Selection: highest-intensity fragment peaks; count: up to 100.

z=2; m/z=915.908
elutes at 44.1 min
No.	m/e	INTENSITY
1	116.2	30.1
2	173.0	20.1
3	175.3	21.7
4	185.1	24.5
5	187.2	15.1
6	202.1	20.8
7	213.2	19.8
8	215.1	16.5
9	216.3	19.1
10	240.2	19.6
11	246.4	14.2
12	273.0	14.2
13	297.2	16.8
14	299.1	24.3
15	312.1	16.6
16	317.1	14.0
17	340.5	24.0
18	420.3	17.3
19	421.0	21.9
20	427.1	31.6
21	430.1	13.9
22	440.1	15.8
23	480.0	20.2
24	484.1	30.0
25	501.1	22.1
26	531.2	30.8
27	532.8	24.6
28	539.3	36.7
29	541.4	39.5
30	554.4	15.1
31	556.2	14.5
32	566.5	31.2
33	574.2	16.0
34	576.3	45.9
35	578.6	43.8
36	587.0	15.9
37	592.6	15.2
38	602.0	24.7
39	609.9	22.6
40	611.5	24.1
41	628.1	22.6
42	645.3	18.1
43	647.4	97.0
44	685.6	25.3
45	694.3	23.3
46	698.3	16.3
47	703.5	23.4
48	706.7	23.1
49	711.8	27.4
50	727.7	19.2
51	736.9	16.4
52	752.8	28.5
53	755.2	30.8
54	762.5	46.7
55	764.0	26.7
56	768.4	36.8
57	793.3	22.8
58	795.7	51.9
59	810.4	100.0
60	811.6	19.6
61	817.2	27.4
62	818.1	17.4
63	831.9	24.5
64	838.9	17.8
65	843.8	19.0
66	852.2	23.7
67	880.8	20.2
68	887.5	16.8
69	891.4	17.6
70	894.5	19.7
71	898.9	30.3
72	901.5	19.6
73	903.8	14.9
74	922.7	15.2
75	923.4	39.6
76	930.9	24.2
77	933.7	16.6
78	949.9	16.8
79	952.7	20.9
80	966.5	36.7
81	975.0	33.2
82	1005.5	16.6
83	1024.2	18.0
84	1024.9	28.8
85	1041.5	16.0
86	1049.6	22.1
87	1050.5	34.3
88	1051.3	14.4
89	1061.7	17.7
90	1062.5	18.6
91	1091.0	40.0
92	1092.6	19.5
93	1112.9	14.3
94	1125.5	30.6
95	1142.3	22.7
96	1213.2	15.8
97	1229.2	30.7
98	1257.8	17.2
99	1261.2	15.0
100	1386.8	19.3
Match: SNDQFNTTIYGYHDR 99%
Modifications: none; Formula: C79H111N23O28; Calculated monoisotopic mass: 1829.7969 Da; Intensity explained: 19%; Bond coverage: 9 of 14; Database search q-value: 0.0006; Order not shown by the fragments: S1-N2, F5-N6, G11-Y12, H13-D14
Interpreted peaks: 810.4 is y6, 647.4 is y5, 923.4 is y7, 427.1 is y3, 1125.5 is y9, 185.1 is b2-NH3, 299.1 is b3-H2O, 793.3 is y6-NH3, 175.3 is y1, 202.1 is b2, 1386.8 is y11, 891.4 is b8-NH3, 574.2 is b5-H2O, 317.1 is b3

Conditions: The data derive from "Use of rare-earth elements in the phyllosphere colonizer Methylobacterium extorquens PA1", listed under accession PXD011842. Sample source (organism): Methylorubrum extorquens PA1. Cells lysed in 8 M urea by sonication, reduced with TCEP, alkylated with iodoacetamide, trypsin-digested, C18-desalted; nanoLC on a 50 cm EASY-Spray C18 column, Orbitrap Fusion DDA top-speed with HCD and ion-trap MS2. Conditions of this sample: strain: PA1; material: bacterial cells; setting: in planta (Arabidopsis thaliana phyllosphere). Protein cleavage by trypsin. Instrument: Orbitrap Fusion, HCD. Fragment masses are of low resolution, good to about 0.5 m/z.